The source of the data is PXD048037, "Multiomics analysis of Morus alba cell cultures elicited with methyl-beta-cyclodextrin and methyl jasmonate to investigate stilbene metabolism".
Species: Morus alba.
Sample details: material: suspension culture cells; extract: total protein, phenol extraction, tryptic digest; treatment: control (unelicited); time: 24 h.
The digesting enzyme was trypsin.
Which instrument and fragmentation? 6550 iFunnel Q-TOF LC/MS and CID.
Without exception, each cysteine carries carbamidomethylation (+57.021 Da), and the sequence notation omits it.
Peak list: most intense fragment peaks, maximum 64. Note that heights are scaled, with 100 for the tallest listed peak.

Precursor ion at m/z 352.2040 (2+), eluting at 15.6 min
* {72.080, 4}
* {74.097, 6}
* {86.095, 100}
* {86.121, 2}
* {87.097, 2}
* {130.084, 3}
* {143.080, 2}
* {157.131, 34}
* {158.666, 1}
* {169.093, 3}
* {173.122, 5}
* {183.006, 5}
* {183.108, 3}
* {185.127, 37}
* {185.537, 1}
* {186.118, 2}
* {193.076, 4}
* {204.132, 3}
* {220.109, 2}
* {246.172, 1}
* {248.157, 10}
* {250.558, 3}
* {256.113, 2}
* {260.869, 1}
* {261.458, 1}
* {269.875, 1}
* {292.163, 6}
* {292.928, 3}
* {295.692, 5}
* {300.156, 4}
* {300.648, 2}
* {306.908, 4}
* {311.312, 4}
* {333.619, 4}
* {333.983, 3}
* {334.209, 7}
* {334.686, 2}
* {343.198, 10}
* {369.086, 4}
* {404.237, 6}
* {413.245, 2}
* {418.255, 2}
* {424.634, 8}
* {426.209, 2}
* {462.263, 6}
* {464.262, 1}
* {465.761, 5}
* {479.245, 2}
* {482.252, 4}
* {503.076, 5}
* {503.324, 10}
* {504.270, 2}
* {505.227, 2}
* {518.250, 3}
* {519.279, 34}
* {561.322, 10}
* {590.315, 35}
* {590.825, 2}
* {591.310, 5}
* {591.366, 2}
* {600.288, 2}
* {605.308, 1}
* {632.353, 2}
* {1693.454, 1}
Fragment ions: 204.132 y2, 519.279 y5, 590.315 y6, 185.127 b2, 300.156 b3, 413.245 b4, 130.084 y1-17, 482.252 b5-18, 157.131 a2, 343.198 prec-18^2, 86.095 imm. L/I, 87.097 imm. L/I isotope
Potential peptides: {"LADLSGK": 0.70, "IADISGK": 0.15}
Leucine and isoleucine cannot be told apart here.
Neutral mass: 702.393 Da